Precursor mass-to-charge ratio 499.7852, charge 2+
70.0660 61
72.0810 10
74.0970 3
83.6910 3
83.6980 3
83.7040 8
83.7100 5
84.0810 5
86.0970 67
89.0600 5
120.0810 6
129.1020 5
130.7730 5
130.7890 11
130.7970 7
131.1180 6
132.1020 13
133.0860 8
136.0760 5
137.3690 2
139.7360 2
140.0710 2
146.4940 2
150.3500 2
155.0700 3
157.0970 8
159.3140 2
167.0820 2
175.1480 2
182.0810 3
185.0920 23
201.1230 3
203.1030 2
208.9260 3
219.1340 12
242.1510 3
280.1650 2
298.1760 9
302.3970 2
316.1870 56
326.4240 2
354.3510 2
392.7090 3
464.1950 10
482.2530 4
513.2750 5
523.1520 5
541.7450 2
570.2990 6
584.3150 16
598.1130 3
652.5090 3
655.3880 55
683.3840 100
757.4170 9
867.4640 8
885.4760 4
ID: IQDRAVPSL, 0.95
PTMs: none
Chemical formula: C43H75N13O14
Share of listed intensity explained: 75%
Backbone bonds with an ion: 7 of 8
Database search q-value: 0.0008
Protein: Delta(14)-sterol reductase LBR (LBR, Q14739)
Protein positions: 410-418
Taxon: Homo sapiens
Measured neutral mass: 997.556 Da
Ions assigned:
70.0660 61 P immonium
72.0810 10 V immonium
74.0970 3 ?
83.6910 3 ?
83.6980 3 ?
83.7040 8 ?
83.7100 5 ?
84.0810 5 ?
86.0970 67 L/I immonium
89.0600 5 ?
120.0810 6 ?
129.1020 5 ?
130.7730 5 ?
130.7890 11 ?
130.7970 7 ?
131.1180 6 ?
132.1020 13 y1
133.0860 8 ?
136.0760 5 ?
137.3690 2 ?
139.7360 2 ?
140.0710 2 ?
146.4940 2 ?
150.3500 2 ?
155.0700 3 ?
157.0970 8 internal PS-CO
159.3140 2 ?
167.0820 2 internal PS-H2O
175.1480 2 ?
182.0810 3 ?
185.0920 23 internal PS
201.1230 3 y2-H2O
203.1030 2 ?
208.9260 3 ?
219.1340 12 y2
242.1510 3 b2
280.1650 2 ?
298.1760 9 y3-H2O
302.3970 2 ?
316.1870 56 y3
326.4240 2 ?
354.3510 2 ?
392.7090 3 ?
464.1950 10 ?
482.2530 4 ?
513.2750 5 b4
523.1520 5 ?
541.7450 2 ?
570.2990 6 ?
584.3150 16 b5
598.1130 3 ?
652.5090 3 ?
655.3880 55 a6
683.3840 100 b6
757.4170 9 y7
867.4640 8 b8
885.4760 4 y8

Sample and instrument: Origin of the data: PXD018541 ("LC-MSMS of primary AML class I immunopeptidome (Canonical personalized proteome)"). Sample source (organism): Homo sapiens. Protease: none. Instrument for these spectra: Q Exactive HF.